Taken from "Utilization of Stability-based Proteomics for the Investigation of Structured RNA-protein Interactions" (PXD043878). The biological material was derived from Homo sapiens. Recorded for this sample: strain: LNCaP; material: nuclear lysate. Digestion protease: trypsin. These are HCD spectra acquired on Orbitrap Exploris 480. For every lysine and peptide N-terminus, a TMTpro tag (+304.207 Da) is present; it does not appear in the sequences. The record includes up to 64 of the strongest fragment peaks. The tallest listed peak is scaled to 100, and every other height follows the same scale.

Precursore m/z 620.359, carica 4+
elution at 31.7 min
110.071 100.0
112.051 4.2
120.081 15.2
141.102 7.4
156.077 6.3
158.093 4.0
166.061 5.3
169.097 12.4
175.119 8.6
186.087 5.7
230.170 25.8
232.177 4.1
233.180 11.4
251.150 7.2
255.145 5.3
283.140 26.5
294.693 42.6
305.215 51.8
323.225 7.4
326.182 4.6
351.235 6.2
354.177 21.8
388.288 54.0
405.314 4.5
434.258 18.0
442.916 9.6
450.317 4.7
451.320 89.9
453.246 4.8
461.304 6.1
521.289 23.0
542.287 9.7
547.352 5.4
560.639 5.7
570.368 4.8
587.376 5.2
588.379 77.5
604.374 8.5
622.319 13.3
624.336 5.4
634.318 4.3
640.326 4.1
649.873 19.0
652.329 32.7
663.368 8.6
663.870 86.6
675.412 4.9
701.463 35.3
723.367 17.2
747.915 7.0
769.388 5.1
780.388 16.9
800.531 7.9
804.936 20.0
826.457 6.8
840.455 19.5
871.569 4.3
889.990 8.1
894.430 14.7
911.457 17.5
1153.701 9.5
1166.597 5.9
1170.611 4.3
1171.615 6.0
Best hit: ESMAGN[Ammonia-loss]KP[Oxidation]ANAVLHK (toss-up, 40%) / anything else (toss-up, 60%)
Observed mass: 2477.407 Da
Annotation:
110.071 100.0 "imm. H"
112.051 4.2 "?"
120.081 15.2 "?"
141.102 7.4 "?"
156.077 6.3 "?"
158.093 4.0 "AN-CO internal"
166.061 5.3 "?"
169.097 12.4 "?"
175.119 8.6 "?"
186.087 5.7 "AN internal"
230.170 25.8 "?"
232.177 4.1 "?"
233.180 11.4 "?"
251.150 7.2 "LH internal"
255.145 5.3 "?"
283.140 26.5 "?"
294.693 42.6 "y2(2+)"
305.215 51.8 "tag ion"
323.225 7.4 "?"
326.182 4.6 "?"
351.235 6.2 "y3(2+)"
354.177 21.8 "?"
388.288 54.0 "?"
405.314 4.5 "?"
434.258 18.0 "b1"
442.916 9.6 "?"
450.317 4.7 "?"
451.320 89.9 "y1"
453.246 4.8 "?"
461.304 6.1 "?"
521.289 23.0 "b2"
542.287 9.7 "?"
547.352 5.4 "?"
560.639 5.7 "?"
570.368 4.8 "y2-H2O"
587.376 5.2 "?"
588.379 77.5 "y2"
604.374 8.5 "?"
622.319 13.3 "?"
624.336 5.4 "a3"
634.318 4.3 "b3-H2O"
640.326 4.1 "?"
649.873 19.0 "?"
652.329 32.7 "b3"
663.368 8.6 "?"
663.870 86.6 "?"
675.412 4.9 "?"
701.463 35.3 "y3"
723.367 17.2 "b4"
747.915 7.0 "?"
769.388 5.1 "?"
780.388 16.9 "b5"
800.531 7.9 "y4"
804.936 20.0 "?"
826.457 6.8 "?"
840.455 19.5 "?"
871.569 4.3 "y5"
889.990 8.1 "?"
894.430 14.7 "?"
911.457 17.5 "?"
1153.701 9.5 "?"
1166.597 5.9 "?"
1170.611 4.3 "?"
1171.615 6.0 "?"